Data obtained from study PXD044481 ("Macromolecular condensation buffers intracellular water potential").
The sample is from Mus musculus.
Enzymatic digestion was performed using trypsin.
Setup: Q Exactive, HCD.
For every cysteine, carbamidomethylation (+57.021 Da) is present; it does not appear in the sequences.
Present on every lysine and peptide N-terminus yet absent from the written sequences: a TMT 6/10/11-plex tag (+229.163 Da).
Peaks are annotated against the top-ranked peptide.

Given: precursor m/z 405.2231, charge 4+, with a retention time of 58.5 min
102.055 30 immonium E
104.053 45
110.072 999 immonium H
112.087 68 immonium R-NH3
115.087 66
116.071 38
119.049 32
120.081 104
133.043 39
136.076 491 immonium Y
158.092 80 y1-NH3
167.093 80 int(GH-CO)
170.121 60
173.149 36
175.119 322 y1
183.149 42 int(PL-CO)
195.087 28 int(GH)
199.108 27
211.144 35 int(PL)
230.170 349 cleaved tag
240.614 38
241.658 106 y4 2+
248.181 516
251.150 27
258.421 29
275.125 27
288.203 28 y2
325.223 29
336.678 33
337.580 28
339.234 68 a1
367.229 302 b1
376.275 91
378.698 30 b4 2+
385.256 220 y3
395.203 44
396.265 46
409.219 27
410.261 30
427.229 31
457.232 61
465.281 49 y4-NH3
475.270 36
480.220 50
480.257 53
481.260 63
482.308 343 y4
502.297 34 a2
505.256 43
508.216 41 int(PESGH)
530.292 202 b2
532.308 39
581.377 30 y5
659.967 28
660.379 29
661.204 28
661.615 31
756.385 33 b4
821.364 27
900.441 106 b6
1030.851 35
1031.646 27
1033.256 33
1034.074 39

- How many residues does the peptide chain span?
  12 residues in total.

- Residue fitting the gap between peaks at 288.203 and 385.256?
  Gap of 97.053 observed, consistent with residue mass 97.053 for proline (P).

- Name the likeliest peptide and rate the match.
  * HYPESGHVPPLR (prob. 99%)

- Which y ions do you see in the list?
  y1, y2, y3, y4 and y5.